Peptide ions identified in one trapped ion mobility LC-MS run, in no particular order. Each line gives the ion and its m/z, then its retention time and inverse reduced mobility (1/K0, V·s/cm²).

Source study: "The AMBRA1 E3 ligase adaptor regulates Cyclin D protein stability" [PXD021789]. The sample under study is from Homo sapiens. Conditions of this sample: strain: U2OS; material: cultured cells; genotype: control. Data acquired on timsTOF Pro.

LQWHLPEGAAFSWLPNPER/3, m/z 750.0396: 32.3 min, 1/K0 0.905
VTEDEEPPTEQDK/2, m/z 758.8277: 5.9 min, 1/K0 0.987
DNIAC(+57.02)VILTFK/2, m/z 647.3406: 29.4 min, 1/K0 0.962
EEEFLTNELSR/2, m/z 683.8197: 18.7 min, 1/K0 0.976
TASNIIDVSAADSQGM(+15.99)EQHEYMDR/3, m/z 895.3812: 17.5 min, 1/K0 1.068
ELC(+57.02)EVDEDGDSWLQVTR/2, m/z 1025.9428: 23.0 min, 1/K0 1.178
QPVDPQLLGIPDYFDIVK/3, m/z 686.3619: 35.3 min, 1/K0 0.980
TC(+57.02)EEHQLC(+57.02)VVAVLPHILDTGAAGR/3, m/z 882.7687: 28.3 min, 1/K0 1.104
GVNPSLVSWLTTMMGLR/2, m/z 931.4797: 43.4 min, 1/K0 1.133
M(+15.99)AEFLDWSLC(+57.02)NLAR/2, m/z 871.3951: 30.7 min, 1/K0 1.091
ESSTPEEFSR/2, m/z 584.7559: 7.5 min, 1/K0 0.879
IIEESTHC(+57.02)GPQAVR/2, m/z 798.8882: 8.3 min, 1/K0 1.069
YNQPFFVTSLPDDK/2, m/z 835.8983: 24.2 min, 1/K0 1.073
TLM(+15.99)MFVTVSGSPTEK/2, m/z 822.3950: 22.6 min, 1/K0 1.066
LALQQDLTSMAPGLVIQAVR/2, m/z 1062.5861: 33.4 min, 1/K0 1.256
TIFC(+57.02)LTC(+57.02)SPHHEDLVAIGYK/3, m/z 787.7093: 22.9 min, 1/K0 0.983
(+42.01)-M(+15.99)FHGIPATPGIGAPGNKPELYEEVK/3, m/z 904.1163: 23.9 min, 1/K0 1.014
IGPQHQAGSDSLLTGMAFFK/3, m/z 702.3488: 27.1 min, 1/K0 0.866
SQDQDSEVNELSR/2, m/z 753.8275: 8.9 min, 1/K0 0.981
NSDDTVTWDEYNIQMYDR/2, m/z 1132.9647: 23.5 min, 1/K0 1.208
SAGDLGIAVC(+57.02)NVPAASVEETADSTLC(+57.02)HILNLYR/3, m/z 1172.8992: 40.3 min, 1/K0 1.143
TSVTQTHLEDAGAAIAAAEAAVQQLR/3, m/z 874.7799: 33.3 min, 1/K0 1.148
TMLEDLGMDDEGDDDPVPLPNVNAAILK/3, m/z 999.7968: 33.5 min, 1/K0 1.053
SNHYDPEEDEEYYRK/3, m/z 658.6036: 9.5 min, 1/K0 0.862
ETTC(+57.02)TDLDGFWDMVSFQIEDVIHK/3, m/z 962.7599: 42.0 min, 1/K0 1.066
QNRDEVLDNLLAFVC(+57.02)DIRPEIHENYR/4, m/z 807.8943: 36.5 min, 1/K0 0.985
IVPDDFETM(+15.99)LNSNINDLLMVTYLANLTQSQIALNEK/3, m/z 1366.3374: 46.8 min, 1/K0 1.234
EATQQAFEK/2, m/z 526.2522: 4.0 min, 1/K0 0.873
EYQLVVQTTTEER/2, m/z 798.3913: 16.2 min, 1/K0 1.052
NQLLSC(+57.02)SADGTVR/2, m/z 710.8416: 12.2 min, 1/K0 0.986
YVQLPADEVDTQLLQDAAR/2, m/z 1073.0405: 26.5 min, 1/K0 1.231
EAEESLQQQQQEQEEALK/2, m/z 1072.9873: 12.3 min, 1/K0 1.160
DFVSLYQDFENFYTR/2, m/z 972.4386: 36.7 min, 1/K0 1.155
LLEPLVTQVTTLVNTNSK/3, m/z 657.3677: 31.0 min, 1/K0 0.910
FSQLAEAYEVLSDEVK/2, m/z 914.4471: 30.4 min, 1/K0 1.138
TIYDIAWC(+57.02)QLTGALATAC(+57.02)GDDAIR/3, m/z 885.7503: 37.2 min, 1/K0 1.114
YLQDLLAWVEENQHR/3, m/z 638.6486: 32.0 min, 1/K0 0.913
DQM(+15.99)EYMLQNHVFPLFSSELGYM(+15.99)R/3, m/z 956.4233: 32.0 min, 1/K0 1.009
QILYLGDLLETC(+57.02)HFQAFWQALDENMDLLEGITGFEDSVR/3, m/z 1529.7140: 47.0 min, 1/K0 1.260
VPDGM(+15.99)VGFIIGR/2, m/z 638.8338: 21.4 min, 1/K0 0.947
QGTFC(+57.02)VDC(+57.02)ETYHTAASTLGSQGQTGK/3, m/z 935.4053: 18.1 min, 1/K0 1.011
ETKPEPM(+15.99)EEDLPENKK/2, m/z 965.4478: 6.8 min, 1/K0 1.129
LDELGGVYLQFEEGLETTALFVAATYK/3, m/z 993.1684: 46.9 min, 1/K0 1.195
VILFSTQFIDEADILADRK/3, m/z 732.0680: 40.7 min, 1/K0 0.977
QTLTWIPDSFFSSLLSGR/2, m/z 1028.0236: 40.8 min, 1/K0 1.203
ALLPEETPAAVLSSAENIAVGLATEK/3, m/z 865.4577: 41.2 min, 1/K0 1.082
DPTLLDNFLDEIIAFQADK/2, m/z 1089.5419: 46.8 min, 1/K0 1.231
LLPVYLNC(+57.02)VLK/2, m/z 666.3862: 27.9 min, 1/K0 0.980
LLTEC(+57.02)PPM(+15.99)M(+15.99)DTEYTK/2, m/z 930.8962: 14.1 min, 1/K0 1.121
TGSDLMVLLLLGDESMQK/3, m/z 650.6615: 38.1 min, 1/K0 0.960
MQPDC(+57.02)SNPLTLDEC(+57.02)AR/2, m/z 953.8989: 17.9 min, 1/K0 1.116
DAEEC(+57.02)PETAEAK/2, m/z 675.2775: 4.1 min, 1/K0 0.942
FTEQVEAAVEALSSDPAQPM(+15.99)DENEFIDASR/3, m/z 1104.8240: 30.4 min, 1/K0 1.146
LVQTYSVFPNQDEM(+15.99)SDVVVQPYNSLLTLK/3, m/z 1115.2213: 32.5 min, 1/K0 1.113
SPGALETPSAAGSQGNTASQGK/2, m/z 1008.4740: 9.8 min, 1/K0 1.168
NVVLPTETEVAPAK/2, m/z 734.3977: 17.6 min, 1/K0 1.005
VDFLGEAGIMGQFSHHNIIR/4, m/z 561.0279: 27.2 min, 1/K0 0.864
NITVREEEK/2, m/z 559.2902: 2.4 min, 1/K0 0.901
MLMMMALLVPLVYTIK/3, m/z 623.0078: 47.0 min, 1/K0 0.937
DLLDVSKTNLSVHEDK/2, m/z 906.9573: 36.7 min, 1/K0 1.206
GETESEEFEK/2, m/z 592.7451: 5.5 min, 1/K0 0.874
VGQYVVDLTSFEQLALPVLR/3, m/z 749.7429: 40.0 min, 1/K0 1.009
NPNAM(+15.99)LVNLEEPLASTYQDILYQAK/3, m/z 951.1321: 34.3 min, 1/K0 1.052
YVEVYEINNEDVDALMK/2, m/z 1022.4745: 25.9 min, 1/K0 1.194
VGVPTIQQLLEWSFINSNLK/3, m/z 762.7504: 42.5 min, 1/K0 0.974
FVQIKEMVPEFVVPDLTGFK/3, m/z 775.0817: 34.5 min, 1/K0 0.929
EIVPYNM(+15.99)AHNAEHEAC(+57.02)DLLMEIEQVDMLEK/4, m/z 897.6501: 34.8 min, 1/K0 1.063
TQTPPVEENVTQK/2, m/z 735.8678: 9.5 min, 1/K0 0.998
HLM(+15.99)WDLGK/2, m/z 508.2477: 14.6 min, 1/K0 0.863
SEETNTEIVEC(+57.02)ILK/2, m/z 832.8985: 23.8 min, 1/K0 1.070